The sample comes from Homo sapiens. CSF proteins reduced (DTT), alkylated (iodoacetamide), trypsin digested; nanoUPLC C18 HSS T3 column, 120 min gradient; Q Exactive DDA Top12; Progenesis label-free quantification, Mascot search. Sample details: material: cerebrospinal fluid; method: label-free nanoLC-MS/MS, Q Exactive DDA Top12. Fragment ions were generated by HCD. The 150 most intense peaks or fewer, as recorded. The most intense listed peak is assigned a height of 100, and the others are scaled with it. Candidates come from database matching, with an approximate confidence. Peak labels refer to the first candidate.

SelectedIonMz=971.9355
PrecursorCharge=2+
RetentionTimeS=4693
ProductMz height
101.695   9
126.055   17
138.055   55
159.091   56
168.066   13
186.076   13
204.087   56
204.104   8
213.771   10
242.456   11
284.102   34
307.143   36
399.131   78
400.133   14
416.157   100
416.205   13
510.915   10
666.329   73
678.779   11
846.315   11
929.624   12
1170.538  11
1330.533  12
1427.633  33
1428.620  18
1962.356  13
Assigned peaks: 307.143: y2; 666.329: y5; 1170.538: y9; 1427.633: y11; 416.157: b3; 284.102: b2-NH3; 399.131: b3-NH3; 159.091: immonium W; 400.133: b3-NH3 13C
Suggested sequence: WNDVPC[Carbamidomethyl]NYNLPYVC[Carbamidomethyl]K isolated at M+1, probability 0.90
Modified residues: carbamidomethylation on C6 and carbamidomethylation on C14 | Chemical formula: C87H124N22O25S2 | Calculated monoisotopic mass: 1940.8549 Da | Bonds covered: 5 of 14 | From protein: Neurocan core protein (NCAN, O14594) | Species: Homo sapiens